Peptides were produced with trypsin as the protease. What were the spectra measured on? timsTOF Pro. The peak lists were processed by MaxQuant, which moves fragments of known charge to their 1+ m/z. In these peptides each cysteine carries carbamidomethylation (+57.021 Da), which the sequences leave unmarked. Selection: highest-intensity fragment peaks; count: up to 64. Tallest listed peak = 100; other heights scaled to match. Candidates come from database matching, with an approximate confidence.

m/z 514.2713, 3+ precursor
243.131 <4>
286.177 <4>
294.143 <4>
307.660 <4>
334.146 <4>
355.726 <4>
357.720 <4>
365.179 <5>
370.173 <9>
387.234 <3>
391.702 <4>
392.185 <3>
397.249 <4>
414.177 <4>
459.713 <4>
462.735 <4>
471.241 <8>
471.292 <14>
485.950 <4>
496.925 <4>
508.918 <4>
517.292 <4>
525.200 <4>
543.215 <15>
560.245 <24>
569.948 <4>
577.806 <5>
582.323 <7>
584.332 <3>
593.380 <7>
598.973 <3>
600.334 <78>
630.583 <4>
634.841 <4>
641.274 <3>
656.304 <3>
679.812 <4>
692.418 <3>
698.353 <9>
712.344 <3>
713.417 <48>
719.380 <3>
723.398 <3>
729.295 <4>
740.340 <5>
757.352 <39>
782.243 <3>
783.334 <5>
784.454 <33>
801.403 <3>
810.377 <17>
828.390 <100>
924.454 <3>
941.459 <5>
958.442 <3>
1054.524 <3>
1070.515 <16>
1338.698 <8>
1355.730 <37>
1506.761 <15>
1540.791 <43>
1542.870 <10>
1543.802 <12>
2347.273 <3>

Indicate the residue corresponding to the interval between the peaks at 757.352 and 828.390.
A gap of 71.038 fits alanine (A), residue mass 71.037.

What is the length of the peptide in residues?
The peptide has 12 residues.

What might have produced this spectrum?
EHFEK[+86.0368]AIELNPK
Probability: 90%
Runners-up: none

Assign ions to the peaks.
internal K[+86.0368]A 286.177
b5-H2O++ 370.173
b3+ 414.177
b7++ 471.241
y4+ 471.292
b4+ 543.215
y5-H2O+ 582.323
y5+ 600.334
y6+ 713.417
b5+ 757.352
y7+ 784.454
b6-H2O+ 810.377
b6+ 828.390
b7-NH3+ 924.454
b8+ 1070.515
parent+ 1540.791

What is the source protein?
Regulator of microtubule dynamics protein 1 (Rmdn1, Q9DCV4), residues 187 to 198.

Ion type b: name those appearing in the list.
b3, b4, b5, b6, b7 and b8.

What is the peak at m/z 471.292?
The annotation at m/z 471.292 is y4+, which stands for the last 4 residues (LNPK), charge 1+.